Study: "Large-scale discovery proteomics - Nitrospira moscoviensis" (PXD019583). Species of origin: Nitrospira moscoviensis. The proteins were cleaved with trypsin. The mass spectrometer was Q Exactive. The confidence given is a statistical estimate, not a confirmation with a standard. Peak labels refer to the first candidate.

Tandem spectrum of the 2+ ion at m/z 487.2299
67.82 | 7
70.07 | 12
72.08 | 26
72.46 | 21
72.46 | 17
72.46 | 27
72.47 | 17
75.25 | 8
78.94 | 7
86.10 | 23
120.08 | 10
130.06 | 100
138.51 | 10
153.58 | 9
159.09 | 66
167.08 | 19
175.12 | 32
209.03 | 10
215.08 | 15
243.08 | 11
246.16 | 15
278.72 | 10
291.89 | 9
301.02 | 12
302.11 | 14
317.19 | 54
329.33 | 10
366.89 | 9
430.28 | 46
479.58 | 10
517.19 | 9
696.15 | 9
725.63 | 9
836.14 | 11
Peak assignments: 175.12 [y1 +R]; 246.16 [y2 +A]; 317.19 [y3 +A]; 430.28 [y4 +I]; 243.08 [b2 +[Gln->pyro-Glu]-QM]; 215.08 [a2]; 86.10 [imm(L/I)]; 159.09 [imm(W)]
Match: [Gln->pyro-Glu]-QMDWIAAR (very high)
Mods: cyclisation to pyroglutamate on the N-terminus
Chemical formula: C43H64N12O12S
Calculated monoisotopic mass: 972.4487 Da
Precursor mass error: -3.6 ppm
Explained intensity: 39%
Cleavages seen: 5 of 7
Taxon: Nitrospira moscoviensis
Measured neutral mass: 972.445 Da